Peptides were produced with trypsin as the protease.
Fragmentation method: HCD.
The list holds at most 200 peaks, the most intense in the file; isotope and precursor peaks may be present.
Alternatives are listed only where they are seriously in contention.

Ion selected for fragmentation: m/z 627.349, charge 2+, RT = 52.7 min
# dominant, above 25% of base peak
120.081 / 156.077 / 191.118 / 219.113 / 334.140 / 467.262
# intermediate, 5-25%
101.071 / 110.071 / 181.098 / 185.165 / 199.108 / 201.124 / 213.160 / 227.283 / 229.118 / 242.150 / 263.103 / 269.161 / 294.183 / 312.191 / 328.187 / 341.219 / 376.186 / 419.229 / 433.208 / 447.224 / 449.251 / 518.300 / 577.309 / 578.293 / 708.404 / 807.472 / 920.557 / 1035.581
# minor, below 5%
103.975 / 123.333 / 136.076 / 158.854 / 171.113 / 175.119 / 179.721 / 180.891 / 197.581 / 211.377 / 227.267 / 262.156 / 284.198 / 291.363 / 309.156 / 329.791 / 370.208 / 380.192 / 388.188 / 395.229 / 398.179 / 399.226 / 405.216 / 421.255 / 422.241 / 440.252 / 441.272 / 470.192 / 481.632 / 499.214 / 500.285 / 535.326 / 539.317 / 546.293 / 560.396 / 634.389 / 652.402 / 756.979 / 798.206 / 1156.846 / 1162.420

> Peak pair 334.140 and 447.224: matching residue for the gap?
The gap comes to 113.084. The residue that fits is leucine or isoleucine (L/I), residue mass 113.084.

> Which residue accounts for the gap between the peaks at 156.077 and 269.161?
The difference is 113.084, which corresponds to leucine or isoleucine (L/I), residue mass 113.084.

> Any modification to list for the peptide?
Nope.

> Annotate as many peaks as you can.
y1 (156.08); y2 (269.16); y3 (370.21); y4 (467.26); y6 (708.40); y7 (807.47); y8 (920.56); y9 (1035.58); y9++ (518.30); b2 (219.11); b3 (334.14); b4 (447.22); b5 (546.29); y4-H2O (449.25); y5-H2O (577.31); y5-NH3 (578.29); a2 (191.12); a4 (419.23); internal-PT-CO (171.11); internal-PT-H2O (181.10); internal-IV-CO (185.17); internal-PT (199.11); internal-DI-CO (201.12); internal-IV (213.16); internal-DI (229.12); internal-IQ (242.15); internal-FD (263.10); internal-PTI-H2O (294.18); internal-PTI (312.19); internal-DIV (328.19); internal-VIQ (341.22); internal-FDI (376.19); internal-IQPT (440.25); internal-DIVI (441.27); immonium Q (101.07); immonium H (110.07); immonium F (120.08)

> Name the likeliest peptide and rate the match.
AFDIVIQPTIH
Assignment confidence: 99%

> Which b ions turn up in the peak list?
b2, b3, b4 and b5.

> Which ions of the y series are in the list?
y1, y2, y3, y4, y6, y7, y8 and y9.